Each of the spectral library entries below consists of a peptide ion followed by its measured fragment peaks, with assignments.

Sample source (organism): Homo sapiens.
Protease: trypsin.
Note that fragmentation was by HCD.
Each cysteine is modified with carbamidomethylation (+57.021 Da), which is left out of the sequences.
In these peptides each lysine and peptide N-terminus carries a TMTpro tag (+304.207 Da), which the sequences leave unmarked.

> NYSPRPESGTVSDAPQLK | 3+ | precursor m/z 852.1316
110.071;13,
115.087;9,
120.081;17,
179.169;7,
224.103;15,
226.118;29,
227.746;7,
227.759;7,
230.171;46,
232.178;8,
233.181;13,
305.215;32 intact tag,
323.224;6,
339.203;8 internal PQL,
386.202;6,
388.290;15,
392.248;13,
395.261;12 y4^2,
418.299;13,
419.257;13 b1,
434.258;7,
446.246;14,
451.320;90 y1,
461.757;6 b5^2,
480.758;8,
531.382;12,
564.404;49 y2,
565.358;7,
582.319;8 b2,
595.374;11,
605.320;10,
622.381;14,
629.380;7,
632.387;7,
633.391;7,
635.396;11,
669.353;17 b3,
692.459;12 y3,
697.854;7,
737.411;13,
747.894;7,
789.516;60 y4,
825.456;7,
835.447;23,
835.551;7,
839.414;7,
839.909;11,
846.793;8,
847.918;29 b13^2,
848.419;100,
860.554;25 y5,
861.555;28,
883.435;9 b14^2,
883.937;21,
884.438;39,
891.484;7,
892.488;8,
905.479;14 b5-17,
906.488;16 b5-17 13C,
907.481;7,
923.506;7,
932.462;6,
982.993;10,
987.992;7,
996.490;15,
996.993;33,
1029.526;7,
1053.528;9,
1063.616;8,
1126.591;6,
1163.602;6,
1164.107;10,
1166.512;17,
1167.514;19,
1189.116;9,
1190.628;6,
1191.624;14,
1197.621;14,
1198.126;33,
1198.623;54,
1200.129;64,
1286.592;7,
1314.585;8,
1365.713;7,
1521.698;6,
1535.695;22,
1538.708;15,
1539.699;21,
1540.714;22,
1611.761;7,
1694.833;18 b13,
1695.830;55,
1766.862;13,
1767.869;16,
2078.069;6,
2106.049;6,
2236.094;7,
2242.122;12,
2244.120;9,
2246.125;10
Conf.: secure

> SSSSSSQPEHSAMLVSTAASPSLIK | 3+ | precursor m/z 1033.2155
110.071;76 imm(H),
185.092;6 internal SP,
225.097;10 internal HS,
227.102;10 internal PE,
230.172;11,
232.179;5,
298.176;8 internal PSL,
305.215;10 intact tag,
336.166;7,
364.161;8 internal PEH,
392.249;11 b1,
396.197;6,
427.175;6 internal HSAM,
451.192;7 internal PEHS,
451.321;98 y1,
479.280;6 b2,
504.221;6,
522.229;8 internal PEHSA,
564.405;44 y2,
566.309;7 b3,
645.816;19,
651.804;5,
653.270;11 internal PEHSAM,
653.343;10 b4,
659.812;33 b10^2,
660.315;42 b10^2 13C,
677.489;18 y3,
689.331;14,
694.322;19 b11-18^2,
694.825;33 b11-18^2 13C,
703.329;48 b11^2,
703.830;68 b11^2 13C,
705.365;5,
716.347;7,
716.847;7,
721.337;6,
722.358;7 b5-18,
723.841;5,
724.849;9,
725.349;12,
729.843;43 b12-18^2,
730.343;67 b12-17^2,
738.847;59 b12^2,
739.348;92 b12^2 13C,
741.377;10,
764.524;12 y4,
766.355;6,
790.368;9,
790.870;11,
791.372;19,
795.861;10 b13-17^2,
796.363;14 b13-17^2 13C,
804.367;40 b13^2,
804.868;100,
809.398;7 b6-18,
827.406;21 b6,
838.910;5,
844.434;10,
846.913;7,
847.414;13,
852.908;8,
860.908;18 b14^2,
861.412;54,
861.575;96 y5,
896.948;7,
903.462;5,
910.447;10 b15^2,
910.945;30,
927.470;17 a7,
933.554;8,
937.452;21 b7-18,
945.454;11 b16-17^2,
945.955;17 b16-17^2 13C,
948.604;32 y6,
949.609;37 y6 13C,
954.460;8,
954.958;15,
955.465;91 b7,
986.978;8,
987.475;17,
995.978;6 b17-17^2,
996.478;10 b17-17^2 13C,
1019.637;20 y7,
1020.643;25 y7 13C,
1090.678;9 y8,
1091.680;14,
1153.563;6 a9,
1181.560;39 b9,
1191.724;5 y9,
1192.729;9,
1278.758;16 y10,
1279.760;28,
1319.618;6,
1378.837;10,
1492.906;6
Conf.: secure